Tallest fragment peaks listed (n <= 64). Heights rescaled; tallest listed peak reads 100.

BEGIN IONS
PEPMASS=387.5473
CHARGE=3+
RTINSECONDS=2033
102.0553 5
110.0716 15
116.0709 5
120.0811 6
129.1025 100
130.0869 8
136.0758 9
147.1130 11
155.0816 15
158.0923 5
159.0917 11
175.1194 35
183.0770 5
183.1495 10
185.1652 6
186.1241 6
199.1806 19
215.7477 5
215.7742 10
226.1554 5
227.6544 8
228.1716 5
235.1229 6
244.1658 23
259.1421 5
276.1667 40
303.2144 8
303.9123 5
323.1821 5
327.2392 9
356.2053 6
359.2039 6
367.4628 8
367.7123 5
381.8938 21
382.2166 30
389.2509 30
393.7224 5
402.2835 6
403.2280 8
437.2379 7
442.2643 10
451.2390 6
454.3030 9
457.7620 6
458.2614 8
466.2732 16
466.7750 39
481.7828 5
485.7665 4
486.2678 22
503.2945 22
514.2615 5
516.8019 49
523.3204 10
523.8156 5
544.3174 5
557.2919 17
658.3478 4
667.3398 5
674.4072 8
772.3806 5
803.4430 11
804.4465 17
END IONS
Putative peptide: KVVDDTNITR (secure)
Chemical formula: C48H85N15O18; Monoisotopic mass: 1159.6197 Da; Intensity explained: 26%; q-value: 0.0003; Protein match: Keratin, type I cytoskeletal 18 (Krt18, P05784); Location: 180-189
Peak assignments: 158.0923 (y1-NH3) | 175.1194 (y1) | 186.1241 (y3-H2O^2+) | 228.1716 (b2) | 259.1421 (y2-NH3) | 276.1667 (y2) | 327.2392 (b3) | 389.2509 (y3) | 442.2643 (b4) | 486.2678 (y4-NH3) | 503.2945 (y4) | 557.2919 (b5) | 658.3478 (b6) | 772.3806 (b7)

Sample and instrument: Sample organism: Mus musculus. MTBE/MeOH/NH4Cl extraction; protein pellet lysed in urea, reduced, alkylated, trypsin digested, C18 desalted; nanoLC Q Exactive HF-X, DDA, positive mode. The sample: genotype: wild type; health: healthy. Protease: trypsin. MS instrument: Q Exactive HF-X | fragmentation: HCD.